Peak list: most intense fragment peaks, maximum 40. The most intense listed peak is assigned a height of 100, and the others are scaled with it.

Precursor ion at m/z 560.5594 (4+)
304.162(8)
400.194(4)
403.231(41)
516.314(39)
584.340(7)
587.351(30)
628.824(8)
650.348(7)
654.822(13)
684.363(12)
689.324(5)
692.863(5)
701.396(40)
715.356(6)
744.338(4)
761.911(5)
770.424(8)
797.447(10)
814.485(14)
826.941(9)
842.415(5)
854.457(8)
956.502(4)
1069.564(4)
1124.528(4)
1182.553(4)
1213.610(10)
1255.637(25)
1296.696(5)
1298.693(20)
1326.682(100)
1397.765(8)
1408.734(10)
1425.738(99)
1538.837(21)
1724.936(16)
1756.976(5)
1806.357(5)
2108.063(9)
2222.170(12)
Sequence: INDKLSQDRANAVLNALVER (confidence 0.90)
Modified residues: none
Formula: C94H163N31O32
Precursor mass error: +0.2 ppm
Matched intensity: 72%
Neutral mass: 2238.208 Da
Residues whose order the peaks leave open: I1-L5, S6-N11, E19-R20
What each peak is: 1326.682 (b12), 1425.738 (b13), 403.231 (y3), 701.396 (y6), 516.314 (y4), 587.351 (y5), 1255.637 (b11), 1538.837 (b14), 814.485 (y7), 684.363 (y6-NH3), 797.447 (y7-NH3), 1408.734 (b13-NH3), 826.941 (b15 2+), 304.162 (y2), 584.340 (b5), 400.194 (int QDR)

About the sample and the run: Sample source (organism): Flavobacterium johnsoniae. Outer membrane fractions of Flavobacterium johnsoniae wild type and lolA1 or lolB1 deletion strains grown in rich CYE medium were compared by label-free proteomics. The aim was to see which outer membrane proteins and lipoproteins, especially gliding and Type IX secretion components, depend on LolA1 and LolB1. The protease here was trypsin. MS used: timsTOF Pro.